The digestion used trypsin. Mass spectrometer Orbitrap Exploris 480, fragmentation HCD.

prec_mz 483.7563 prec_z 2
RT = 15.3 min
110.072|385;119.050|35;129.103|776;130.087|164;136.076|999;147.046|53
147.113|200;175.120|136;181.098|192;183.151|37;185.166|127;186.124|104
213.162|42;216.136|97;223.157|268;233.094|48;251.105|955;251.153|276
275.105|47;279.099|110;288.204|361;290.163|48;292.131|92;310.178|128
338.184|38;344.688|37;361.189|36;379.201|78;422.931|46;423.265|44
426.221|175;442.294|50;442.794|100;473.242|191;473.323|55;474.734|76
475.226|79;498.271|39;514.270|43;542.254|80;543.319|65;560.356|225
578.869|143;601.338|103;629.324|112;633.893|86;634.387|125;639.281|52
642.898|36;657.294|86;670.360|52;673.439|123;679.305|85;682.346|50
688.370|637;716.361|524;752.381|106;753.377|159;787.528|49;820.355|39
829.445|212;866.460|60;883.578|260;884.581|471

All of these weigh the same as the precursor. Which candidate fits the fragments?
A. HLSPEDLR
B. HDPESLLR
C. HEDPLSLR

Answer: A
The number of matched b and y ions is 8 for A, 4 for B and 4 for C.

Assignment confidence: 0.98
Peak identities:
ion	m/z
y1	175.120
y2	288.204
y5	629.324
y6	716.361
y7	829.445
b2	251.153
b3	338.184
b6	679.305
y4-H2O	514.270
a2	223.157
H immonium	110.072
Probable second peptide in the scan: DYSKYYK/2 at m/z 483.73, with y1 147.113, b2 279.099, y2 310.178, y3 473.242, y4 601.338, b5 657.294, y5 688.370, b6 820.355